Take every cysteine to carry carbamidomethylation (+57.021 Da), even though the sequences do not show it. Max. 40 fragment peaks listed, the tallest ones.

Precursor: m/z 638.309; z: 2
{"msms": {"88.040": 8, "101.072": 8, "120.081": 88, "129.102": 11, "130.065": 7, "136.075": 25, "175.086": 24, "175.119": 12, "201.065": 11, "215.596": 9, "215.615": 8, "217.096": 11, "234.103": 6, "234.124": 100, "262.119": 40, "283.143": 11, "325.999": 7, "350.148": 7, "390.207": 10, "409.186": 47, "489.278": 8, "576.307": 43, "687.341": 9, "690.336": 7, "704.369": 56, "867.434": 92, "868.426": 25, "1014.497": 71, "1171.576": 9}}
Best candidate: NFFYQSVTNR - very high
Calculated mass: 1274.6044 Da | Bonds covered: 7 of 9 | Residues whose order the peaks leave open: N1-F2, T8-N9
Assignments:
y1	175.119
y3	390.207
y4	489.278
y5	576.307
y6	704.369
y7	867.434
y8	1014.497
b2	262.119
b3	409.186
y6-NH3	687.341
a2	234.124
immonium Q	101.072
immonium F	120.081
immonium Y	136.075

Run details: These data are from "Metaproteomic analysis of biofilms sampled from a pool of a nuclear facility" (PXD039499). Biofilms were scraped from the walls of a nuclear facility storage pool at four locations. Each sample was analysed once by metaproteomics to identify taxa and compare the functions of the two main genera. The enzyme used for digestion was trypsin. Mass spectrometer: Q Exactive HF.